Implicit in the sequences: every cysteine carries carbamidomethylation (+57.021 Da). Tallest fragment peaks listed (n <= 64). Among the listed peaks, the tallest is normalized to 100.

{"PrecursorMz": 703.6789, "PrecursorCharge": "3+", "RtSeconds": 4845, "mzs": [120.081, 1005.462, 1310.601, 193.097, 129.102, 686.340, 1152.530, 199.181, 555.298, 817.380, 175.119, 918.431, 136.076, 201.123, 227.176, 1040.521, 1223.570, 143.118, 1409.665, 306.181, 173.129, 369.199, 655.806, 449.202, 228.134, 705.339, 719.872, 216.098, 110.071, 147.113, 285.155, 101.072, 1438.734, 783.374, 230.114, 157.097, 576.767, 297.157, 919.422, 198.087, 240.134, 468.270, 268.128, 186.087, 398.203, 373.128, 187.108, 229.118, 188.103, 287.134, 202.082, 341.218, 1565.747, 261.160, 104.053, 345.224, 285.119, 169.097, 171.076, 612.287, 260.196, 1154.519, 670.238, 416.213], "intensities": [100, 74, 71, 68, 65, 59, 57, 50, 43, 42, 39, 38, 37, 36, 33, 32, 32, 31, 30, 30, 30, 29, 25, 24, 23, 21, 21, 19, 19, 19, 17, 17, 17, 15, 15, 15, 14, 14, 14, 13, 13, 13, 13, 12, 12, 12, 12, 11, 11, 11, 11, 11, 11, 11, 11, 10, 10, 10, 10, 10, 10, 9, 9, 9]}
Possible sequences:
- LSNTQGVVSAFSTMMSVHRG (99%)
PTMs: none
Error: +0.3 ppm
Explained intensity: 65%
Protein match: ATP synthase peripheral stalk subunit OSCP, mitochondrial (ATP5PO, P48047)
Position in protein: 118-137
Taxon: Homo sapiens
Measured neutral mass: 2108.015 Da
Stretches of unproven order: L1-S2, N3-T4, G6-V7, H18-G20
Identified fragments: imm(F) (120.081), y9 (1005.462), y12 (1310.601), internal-GV-CO (129.102), y6 (686.340), y10 (1152.530), y5 (555.298), y7 (817.380), y8 (918.431), b2 (201.123), y11 (1223.570), y13 (1409.665), a2 (173.129), y3 (369.199), y12^2 (655.806), y13^2 (705.339), internal-NT (216.098), imm(H) (110.071), internal-QGV (285.155), imm(Q) (101.072), y15^2 (783.374), internal-TQ (230.114), internal-GV (157.097), y10^2 (576.767), b3-H2O (297.157), internal-NT-H2O (198.087), y4 (468.270), internal-QG (186.087), b4-H2O (398.203), internal-VS (187.108), internal-NT-CO (188.103), internal-TQG (287.134), internal-SN (202.082), y15 (1565.747), imm(M) (104.053), internal-VS-H2O (169.097), y11^2 (612.287), b4 (416.213)

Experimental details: The material is from Homo sapiens. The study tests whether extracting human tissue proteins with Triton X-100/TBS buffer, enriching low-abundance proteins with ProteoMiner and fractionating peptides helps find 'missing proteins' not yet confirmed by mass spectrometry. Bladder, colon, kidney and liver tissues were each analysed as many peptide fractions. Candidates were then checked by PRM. Sample conditions: material: liver tissue; method: LC-MS/MS, Q Exactive HF. Ions fragmented via HCD.